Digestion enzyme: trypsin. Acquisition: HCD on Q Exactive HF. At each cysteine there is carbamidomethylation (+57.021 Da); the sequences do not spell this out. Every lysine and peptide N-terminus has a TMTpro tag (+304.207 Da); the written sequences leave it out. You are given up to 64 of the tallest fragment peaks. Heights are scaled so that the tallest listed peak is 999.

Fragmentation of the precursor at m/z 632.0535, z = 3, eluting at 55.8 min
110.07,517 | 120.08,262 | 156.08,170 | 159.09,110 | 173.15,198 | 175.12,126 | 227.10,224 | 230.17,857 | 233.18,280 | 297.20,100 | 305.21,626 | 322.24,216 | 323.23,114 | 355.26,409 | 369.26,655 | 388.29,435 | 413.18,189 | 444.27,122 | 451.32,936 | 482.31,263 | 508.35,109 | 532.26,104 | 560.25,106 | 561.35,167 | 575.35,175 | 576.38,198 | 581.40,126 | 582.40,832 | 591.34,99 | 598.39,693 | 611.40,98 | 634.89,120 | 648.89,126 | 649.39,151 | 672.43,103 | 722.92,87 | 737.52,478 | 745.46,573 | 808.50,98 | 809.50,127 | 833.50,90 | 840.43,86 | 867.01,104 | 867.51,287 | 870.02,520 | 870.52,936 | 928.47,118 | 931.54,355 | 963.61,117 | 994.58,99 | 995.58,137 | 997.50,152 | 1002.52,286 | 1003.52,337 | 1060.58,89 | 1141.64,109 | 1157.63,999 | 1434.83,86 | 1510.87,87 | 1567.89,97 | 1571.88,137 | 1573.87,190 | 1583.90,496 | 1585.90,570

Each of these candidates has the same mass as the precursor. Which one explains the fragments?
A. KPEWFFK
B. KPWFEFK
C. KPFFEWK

(A)
Matched b and y ion counts: 12 for A, 7 for B and 5 for C.

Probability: 99%
Annotated peaks:
immonium F 120.08
immonium W 159.09
whole tag 305.21
b1(2+) 369.26
int. PEW 413.18
y1 451.32
b3(2+) 482.31
int. PEWF 560.25
b4(2+) 575.35
y2 598.39
b5(2+) 648.89
b5(2+) M+1 649.39
b1 737.52
y3 745.46
y4 931.54
b3 963.61
y5 1060.58
y6 1157.63